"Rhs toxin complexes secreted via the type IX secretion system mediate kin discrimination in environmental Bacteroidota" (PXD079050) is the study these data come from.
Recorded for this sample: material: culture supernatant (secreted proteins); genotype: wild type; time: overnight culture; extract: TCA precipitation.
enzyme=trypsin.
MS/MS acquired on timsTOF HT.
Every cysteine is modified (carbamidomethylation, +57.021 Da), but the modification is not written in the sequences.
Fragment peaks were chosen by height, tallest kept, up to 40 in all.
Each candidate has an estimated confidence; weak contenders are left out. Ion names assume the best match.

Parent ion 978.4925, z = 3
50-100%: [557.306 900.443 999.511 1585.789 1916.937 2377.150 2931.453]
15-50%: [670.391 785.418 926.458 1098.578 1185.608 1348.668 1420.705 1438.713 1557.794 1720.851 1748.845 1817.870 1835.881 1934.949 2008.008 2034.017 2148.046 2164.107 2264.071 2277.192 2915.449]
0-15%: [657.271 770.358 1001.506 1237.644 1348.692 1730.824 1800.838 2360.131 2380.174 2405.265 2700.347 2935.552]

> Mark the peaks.
557.306 -> y5 | 670.391 -> y6 +L | 785.418 -> y7 +N(+0.98) | 900.443 -> y8 +D | 999.511 -> y9 +V | 1098.578 -> y10 +V | 1185.608 -> y11 +S | 1348.668 -> y12 +Y | 2008.008 -> y18 | 2164.107 -> y19 +R | 2277.192 -> y20 +I | 2405.265 -> y21 +Q | 657.271 -> b5 | 770.358 -> b6 +I | 926.458 -> b7 +R | 1237.644 -> b10 +PTI | 1438.713 -> b12 +SN | 1585.789 -> b13 +F | 1748.845 -> b14 +Y | 1835.881 -> b15 +S | 1934.949 -> b16 +V | 2034.017 -> b17 +V | 2264.071 -> b19 +DN(+0.98) | 2377.150 -> b20 +L | 1420.705 -> b12-H2O | 1730.824 -> b14-H2O | 1817.870 -> b15-H2O | 1916.937 -> b16-H2O | 2360.131 -> b20-NH3 | 1557.794 -> a13 | 1720.851 -> a14

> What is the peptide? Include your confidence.
#1 AYMYQIRPTISNFYSVVDN(+0.98)LPVGER (confidence 99%)